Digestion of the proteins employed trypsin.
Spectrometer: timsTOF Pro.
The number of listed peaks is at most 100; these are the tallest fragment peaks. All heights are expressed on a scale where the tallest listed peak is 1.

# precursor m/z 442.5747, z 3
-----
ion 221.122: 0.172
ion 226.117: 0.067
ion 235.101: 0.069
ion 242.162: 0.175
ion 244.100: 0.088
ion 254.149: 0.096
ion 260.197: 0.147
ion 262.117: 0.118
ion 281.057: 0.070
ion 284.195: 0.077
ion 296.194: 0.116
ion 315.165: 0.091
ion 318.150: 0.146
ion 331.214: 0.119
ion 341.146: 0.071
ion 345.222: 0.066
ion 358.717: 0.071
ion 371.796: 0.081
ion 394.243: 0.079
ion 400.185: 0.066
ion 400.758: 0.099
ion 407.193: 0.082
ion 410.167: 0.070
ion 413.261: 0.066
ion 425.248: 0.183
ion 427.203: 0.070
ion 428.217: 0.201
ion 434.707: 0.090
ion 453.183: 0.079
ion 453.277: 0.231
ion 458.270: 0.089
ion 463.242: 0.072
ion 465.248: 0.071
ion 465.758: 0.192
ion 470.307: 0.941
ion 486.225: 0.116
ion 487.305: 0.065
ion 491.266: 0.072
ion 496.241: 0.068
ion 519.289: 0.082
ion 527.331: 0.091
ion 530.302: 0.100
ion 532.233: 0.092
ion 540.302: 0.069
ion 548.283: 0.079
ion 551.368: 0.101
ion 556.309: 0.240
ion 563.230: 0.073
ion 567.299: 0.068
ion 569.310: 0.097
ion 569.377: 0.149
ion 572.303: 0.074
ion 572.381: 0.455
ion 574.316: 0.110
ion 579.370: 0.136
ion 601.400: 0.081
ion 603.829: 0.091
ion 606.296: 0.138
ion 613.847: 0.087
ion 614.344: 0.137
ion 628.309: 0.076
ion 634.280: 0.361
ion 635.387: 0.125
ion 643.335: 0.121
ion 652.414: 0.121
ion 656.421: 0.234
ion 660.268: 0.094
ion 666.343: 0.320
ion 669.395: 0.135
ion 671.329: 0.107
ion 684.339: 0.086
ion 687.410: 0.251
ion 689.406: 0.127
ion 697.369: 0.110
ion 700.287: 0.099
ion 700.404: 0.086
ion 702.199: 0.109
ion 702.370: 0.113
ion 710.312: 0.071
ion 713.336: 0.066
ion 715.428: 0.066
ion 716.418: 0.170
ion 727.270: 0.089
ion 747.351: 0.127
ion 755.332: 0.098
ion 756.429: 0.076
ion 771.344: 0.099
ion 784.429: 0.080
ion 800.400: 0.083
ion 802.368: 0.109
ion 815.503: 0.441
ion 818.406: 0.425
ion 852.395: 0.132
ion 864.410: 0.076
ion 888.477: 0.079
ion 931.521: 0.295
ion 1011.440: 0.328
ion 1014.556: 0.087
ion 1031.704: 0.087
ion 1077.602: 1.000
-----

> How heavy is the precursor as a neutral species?
With 1.00728 as the proton mass, (m/z − 1.00728) × 3 = 1324.702 Da.

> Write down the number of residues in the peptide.
A total of 12 residues.

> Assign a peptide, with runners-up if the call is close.
1. TFFDKDGAIAIK (confidence 0.99)

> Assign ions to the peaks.
* 260.197 = y2
* 572.381 = y6
* 687.410 = y7
* 815.503 = y8
* 1077.602 = y10
* 669.395 = y7-H2O
* 530.302 = y10-H2O(2+)
* 603.829 = y11-H2O(2+)

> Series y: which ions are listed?
y2, y6, y7, y8 and y10.

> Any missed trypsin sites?
1 left uncut: after K5.